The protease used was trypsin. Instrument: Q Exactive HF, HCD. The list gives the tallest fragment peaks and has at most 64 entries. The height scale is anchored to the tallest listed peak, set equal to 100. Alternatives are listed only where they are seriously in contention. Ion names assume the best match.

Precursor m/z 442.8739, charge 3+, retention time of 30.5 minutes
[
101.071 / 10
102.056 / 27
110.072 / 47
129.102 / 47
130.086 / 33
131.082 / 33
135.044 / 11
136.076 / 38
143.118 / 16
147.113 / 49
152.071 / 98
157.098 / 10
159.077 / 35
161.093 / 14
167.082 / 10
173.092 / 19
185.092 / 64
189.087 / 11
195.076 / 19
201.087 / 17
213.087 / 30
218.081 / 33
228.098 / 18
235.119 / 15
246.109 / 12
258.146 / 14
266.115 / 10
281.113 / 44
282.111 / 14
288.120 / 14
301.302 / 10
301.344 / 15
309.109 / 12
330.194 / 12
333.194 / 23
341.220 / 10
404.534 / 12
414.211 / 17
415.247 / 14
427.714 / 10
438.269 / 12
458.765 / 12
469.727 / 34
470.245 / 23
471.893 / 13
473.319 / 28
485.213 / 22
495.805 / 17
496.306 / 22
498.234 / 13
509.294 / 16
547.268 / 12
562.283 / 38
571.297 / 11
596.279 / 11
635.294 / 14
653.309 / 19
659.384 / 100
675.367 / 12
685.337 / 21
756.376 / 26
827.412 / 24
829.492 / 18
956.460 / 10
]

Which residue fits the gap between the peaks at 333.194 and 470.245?
A residue mass of 137.059, that of histidine (H), matches the observed gap of 137.051.

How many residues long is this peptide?
Length: 12 residues.

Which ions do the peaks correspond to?
147.113: y1 +K, 333.194: y2 +W, 470.245: y3 +H, 571.297: y4 +T, 685.337: y5 +N, 756.376: y6 +A, 827.412: y7 +A, 414.211: y7++, 956.460: y8 +E, 404.534: y11+++ +PSA, 213.087: b2 +DP, 129.102: y1-H2O, 130.086: y1-NH3, 469.727: y8-H2O++, 195.076: b2-H2O, 282.111: b3-H2O, 185.092: a2, 288.120: int SAE, 102.056: imm. E, 110.072: imm. H

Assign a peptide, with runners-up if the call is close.
DPSAEAANTHWK - firm, 99%